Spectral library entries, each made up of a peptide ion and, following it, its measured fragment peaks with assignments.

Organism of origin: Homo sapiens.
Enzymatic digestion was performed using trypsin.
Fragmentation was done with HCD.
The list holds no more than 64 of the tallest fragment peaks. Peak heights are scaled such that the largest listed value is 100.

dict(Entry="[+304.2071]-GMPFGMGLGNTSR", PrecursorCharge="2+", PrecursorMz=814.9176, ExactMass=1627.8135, peaks=[(110.071, 8), (112.087, 6, "immonium R-NH3"), (158.092, 8, "y1-NH3"), (163.190, 4), (175.119, 32, "y1"), (217.133, 4), (230.171, 15), (233.181, 6), (245.125, 6, "y2-NH3"), (262.151, 9, "y2"), (288.203, 9), (302.150, 9, "internal PFG"), (305.215, 12, "intact tag"), (362.237, 42, "b1"), (363.198, 4, "y3"), (406.263, 14), (418.299, 6), (451.321, 9), (460.214, 9, "y4-NH3"), (465.283, 23, "a2"), (490.212, 5, "internal PFGMG"), (493.278, 44, "b2"), (534.263, 9, "y5"), (575.301, 7), (603.295, 6, "internal PFGMGL"), (616.400, 5), (687.345, 5, "y7-NH3"), (687.434, 5), (704.367, 13, "y7"), (709.405, 6, "a4"), (721.404, 4), (737.398, 10, "b4"), (758.474, 6), (794.419, 19, "b5"), (835.406, 6, "y8"), (875.403, 7, "y9-NH3"), (892.429, 20, "y9"), (897.464, 4, "a6"), (925.460, 7, "b6"), (982.480, 15, "b7"), (1039.495, 10, "y10"), (1095.557, 5, "b8"), (1119.525, 13, "y11-NH3"), (1136.549, 73, "y11"), (1267.589, 11, "y12"), (1324.611, 10), (1396.645, 7), (1399.653, 13), (1424.656, 5), (1429.674, 5), (1449.664, 7), (1450.660, 17), (1454.672, 14), (1455.676, 17), (1456.677, 17), (1466.684, 25), (1467.682, 71), (1468.681, 100), (1471.691, 73), (1472.696, 88), (1473.698, 96), (1497.677, 5), (1499.683, 5), (1501.689, 5)])
Certainty: 0.99

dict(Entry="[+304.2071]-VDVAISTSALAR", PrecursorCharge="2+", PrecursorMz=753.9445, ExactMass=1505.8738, peaks=[(112.087, 4, "immonium R-NH3"), (116.070, 3), (149.640, 3), (150.086, 4), (150.197, 4), (158.092, 6, "y1-NH3"), (175.119, 45, "y1"), (227.745, 4), (229.129, 8, "y2-NH3"), (230.171, 11), (240.098, 3), (246.155, 6, "y2"), (286.139, 4, "internal DVA"), (305.215, 8, "intact tag"), (342.212, 5, "y3-NH3"), (345.211, 6), (376.288, 14, "a1"), (401.754, 7), (404.283, 18, "b1"), (430.276, 8, "y4"), (436.264, 4), (445.269, 7), (460.241, 4), (486.787, 5), (517.307, 8, "y5"), (519.310, 36, "b2"), (530.301, 5), (590.382, 5, "a3"), (618.379, 18, "b3"), (689.414, 46, "b4"), (705.387, 14, "y7"), (731.932, 3), (744.936, 5, "parent-H2O^2"), (774.502, 3, "a5"), (802.502, 20, "b5"), (818.468, 10, "y8"), (889.509, 19, "y9"), (970.563, 5, "y10-H2O"), (972.573, 3, "b7-H2O"), (988.576, 78, "y10"), (1059.593, 7, "b8-H2O"), (1086.584, 5, "y11-NH3"), (1103.602, 30, "y11"), (1130.627, 4, "b9-H2O"), (1202.668, 8), (1259.690, 4), (1275.710, 5), (1277.715, 11), (1327.726, 4), (1328.731, 11), (1331.731, 8), (1332.740, 16), (1333.735, 17), (1334.740, 19), (1344.743, 14), (1345.741, 54), (1346.742, 78), (1349.751, 64), (1350.754, 88), (1351.759, 100), (1373.730, 3), (1374.733, 4), (1377.747, 7), (1379.754, 6)])
Certainty: 0.99